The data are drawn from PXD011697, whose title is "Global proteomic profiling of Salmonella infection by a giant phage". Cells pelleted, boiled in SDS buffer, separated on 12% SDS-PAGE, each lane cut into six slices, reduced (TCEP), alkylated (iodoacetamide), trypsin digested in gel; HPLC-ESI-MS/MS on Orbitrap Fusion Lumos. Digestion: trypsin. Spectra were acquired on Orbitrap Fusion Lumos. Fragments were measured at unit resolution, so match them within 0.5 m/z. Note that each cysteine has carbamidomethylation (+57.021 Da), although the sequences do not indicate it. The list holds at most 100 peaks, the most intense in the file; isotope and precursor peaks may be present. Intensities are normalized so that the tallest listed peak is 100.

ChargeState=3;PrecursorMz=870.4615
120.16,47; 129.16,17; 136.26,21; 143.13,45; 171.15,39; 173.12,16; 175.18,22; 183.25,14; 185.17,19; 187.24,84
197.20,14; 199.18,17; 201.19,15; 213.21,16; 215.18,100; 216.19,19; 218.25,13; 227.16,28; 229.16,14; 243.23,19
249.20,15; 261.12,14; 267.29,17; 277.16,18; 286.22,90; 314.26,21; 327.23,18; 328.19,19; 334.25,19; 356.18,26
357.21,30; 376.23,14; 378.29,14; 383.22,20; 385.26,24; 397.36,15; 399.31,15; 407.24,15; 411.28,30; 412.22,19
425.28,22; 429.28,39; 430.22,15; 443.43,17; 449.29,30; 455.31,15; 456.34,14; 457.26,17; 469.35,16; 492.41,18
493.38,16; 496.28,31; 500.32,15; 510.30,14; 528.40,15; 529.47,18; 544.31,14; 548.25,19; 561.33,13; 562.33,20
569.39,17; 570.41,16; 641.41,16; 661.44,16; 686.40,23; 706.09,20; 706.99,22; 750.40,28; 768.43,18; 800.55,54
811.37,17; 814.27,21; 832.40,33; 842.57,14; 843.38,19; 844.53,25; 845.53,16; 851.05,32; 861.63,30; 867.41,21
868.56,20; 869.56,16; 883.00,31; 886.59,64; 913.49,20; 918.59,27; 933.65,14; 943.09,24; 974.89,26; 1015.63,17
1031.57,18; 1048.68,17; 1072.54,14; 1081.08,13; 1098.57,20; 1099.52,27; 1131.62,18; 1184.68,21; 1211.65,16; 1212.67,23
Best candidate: VDAVYILATPEEIGFIKPM(ox)IAM(ox)R
ID confidence: secure
PTMs: oxidation on M19 and oxidation on M22; Mass error: -0.7 ppm; Bonds covered: 10 of 22; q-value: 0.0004; Precursor neutral mass: 2608.363 Da; Order not shown by the fragments: V1-D2, L7-A8, P10-F15, I16-K17, P18-M22
Assignments:
  120.16 immonium F
  136.26 immonium Y
  175.18 y1
  187.24 a2
  197.20 b2-H2O or y3++
  215.18 b2
  286.22 b3
  385.26 b4
  496.28 y8++
  548.25 b5
  661.44 b6
  750.40 y6
  832.40 y14++
  883.00 y15++
  918.59 y16++ or a9
  1031.57 y18++